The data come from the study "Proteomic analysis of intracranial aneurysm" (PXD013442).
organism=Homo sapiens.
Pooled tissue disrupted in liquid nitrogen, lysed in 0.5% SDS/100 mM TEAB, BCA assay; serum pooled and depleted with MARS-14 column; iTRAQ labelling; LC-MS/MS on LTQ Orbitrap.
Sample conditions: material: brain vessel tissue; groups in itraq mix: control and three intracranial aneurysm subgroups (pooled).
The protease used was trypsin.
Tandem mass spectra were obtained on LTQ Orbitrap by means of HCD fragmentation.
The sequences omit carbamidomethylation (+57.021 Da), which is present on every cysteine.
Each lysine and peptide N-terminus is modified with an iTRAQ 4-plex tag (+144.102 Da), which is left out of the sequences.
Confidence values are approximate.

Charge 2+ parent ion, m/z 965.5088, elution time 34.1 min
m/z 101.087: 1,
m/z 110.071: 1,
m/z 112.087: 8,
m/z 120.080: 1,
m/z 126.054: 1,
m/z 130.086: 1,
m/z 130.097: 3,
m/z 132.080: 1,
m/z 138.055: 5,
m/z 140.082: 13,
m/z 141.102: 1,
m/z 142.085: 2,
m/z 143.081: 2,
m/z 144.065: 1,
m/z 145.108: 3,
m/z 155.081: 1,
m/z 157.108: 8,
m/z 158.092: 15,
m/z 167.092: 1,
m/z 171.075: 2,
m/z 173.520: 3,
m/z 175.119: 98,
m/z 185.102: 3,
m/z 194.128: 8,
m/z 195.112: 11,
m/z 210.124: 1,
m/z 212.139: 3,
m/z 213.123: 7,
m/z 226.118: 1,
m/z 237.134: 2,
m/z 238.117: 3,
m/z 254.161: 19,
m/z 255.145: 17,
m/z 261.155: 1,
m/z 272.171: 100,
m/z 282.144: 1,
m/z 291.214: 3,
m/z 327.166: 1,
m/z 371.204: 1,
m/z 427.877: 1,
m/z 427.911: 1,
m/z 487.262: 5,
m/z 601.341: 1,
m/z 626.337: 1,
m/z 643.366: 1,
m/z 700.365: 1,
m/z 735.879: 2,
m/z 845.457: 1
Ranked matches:
#1 NIDRTELQTITNDPR (0.90)
Modifications: only the fixed ones; Molecular formula: C77[13C]3H136N25[15N]O29; Theoretical neutral mass: 1929.0038 Da; Error: -0.4 ppm; Intensity explained: 74%; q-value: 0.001; Protein: Collagen alpha-3(VI) chain (COL6A3, P12111); Precursor neutral mass: 1929.003 Da
Fragment ions:
m/z 101.087: 1 [unknown],
m/z 110.071: 1 [unknown],
m/z 112.087: 8 [imm R-NH3],
m/z 120.080: 1 [unknown],
m/z 126.054: 1 [unknown],
m/z 130.086: 1 [unknown],
m/z 130.097: 3 [unknown],
m/z 132.080: 1 [unknown],
m/z 138.055: 5 [unknown],
m/z 140.082: 13 [unknown],
m/z 141.102: 1 [unknown],
m/z 142.085: 2 [unknown],
m/z 143.081: 2 [unknown],
m/z 144.065: 1 [unknown],
m/z 145.108: 3 [whole tag],
m/z 155.081: 1 [unknown],
m/z 157.108: 8 [y1-H2O],
m/z 158.092: 15 [y1-NH3],
m/z 167.092: 1 [unknown],
m/z 171.075: 2 [unknown],
m/z 173.520: 3 [unknown],
m/z 175.119: 98 [y1],
m/z 185.102: 3 [unknown],
m/z 194.128: 8 [unknown],
m/z 195.112: 11 [unknown],
m/z 210.124: 1 [unknown],
m/z 212.139: 3 [unknown],
m/z 213.123: 7 [unknown],
m/z 226.118: 1 [unknown],
m/z 237.134: 2 [unknown],
m/z 238.117: 3 [unknown],
m/z 254.161: 19 [y2-H2O],
m/z 255.145: 17 [y2-NH3],
m/z 261.155: 1 [unknown],
m/z 272.171: 100 [y2],
m/z 282.144: 1 [unknown],
m/z 291.214: 3 [unknown],
m/z 327.166: 1 [unknown],
m/z 371.204: 1 [unknown],
m/z 427.877: 1 [unknown],
m/z 427.911: 1 [unknown],
m/z 487.262: 5 [b3],
m/z 601.341: 1 [unknown],
m/z 626.337: 1 [b4-NH3],
m/z 643.366: 1 [b4],
m/z 700.365: 1 [unknown],
m/z 735.879: 2 [unknown],
m/z 845.457: 1 [unknown]